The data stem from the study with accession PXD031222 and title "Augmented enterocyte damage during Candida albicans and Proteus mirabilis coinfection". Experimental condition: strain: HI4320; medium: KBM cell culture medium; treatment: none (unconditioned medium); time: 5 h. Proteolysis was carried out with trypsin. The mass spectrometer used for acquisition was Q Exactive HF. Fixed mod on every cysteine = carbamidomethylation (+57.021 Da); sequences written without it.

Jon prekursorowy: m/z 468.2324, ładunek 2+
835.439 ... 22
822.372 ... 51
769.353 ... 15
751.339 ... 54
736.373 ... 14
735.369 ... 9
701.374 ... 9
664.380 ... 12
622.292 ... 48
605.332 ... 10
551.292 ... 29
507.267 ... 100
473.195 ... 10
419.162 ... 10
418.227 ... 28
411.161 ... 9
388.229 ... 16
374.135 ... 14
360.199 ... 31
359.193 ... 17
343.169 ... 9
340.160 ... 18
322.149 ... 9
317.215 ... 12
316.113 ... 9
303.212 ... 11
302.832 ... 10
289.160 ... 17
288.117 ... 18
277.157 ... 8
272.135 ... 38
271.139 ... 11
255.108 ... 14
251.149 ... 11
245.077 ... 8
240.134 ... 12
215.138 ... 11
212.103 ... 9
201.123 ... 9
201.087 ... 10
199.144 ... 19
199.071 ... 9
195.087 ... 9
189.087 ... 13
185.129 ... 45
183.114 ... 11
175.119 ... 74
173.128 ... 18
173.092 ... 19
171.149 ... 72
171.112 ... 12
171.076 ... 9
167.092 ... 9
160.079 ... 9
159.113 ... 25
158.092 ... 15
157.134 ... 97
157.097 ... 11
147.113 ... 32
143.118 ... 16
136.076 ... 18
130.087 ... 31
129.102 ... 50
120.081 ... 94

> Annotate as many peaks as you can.
175.12 (y1 +R); 289.16 (y2 +N); 360.20 (y3 +A); 507.27 (y4 +F); 622.29 (y5 +D); 751.34 (y6 +E); 822.37 (y7 +A); 185.13 (b2 +LA); 158.09 (y1-NH3); 272.14 (y2-NH3); 343.17 (y3-NH3); 157.13 (a2); 173.09 (int AE-CO); 201.09 (int AE); 245.08 (int ED); 316.11 (int AED); 120.08 (immonium F)

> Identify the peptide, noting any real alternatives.
LAEDFANR
Assignment confidence: near certain

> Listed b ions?
b2.

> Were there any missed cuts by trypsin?
No, none.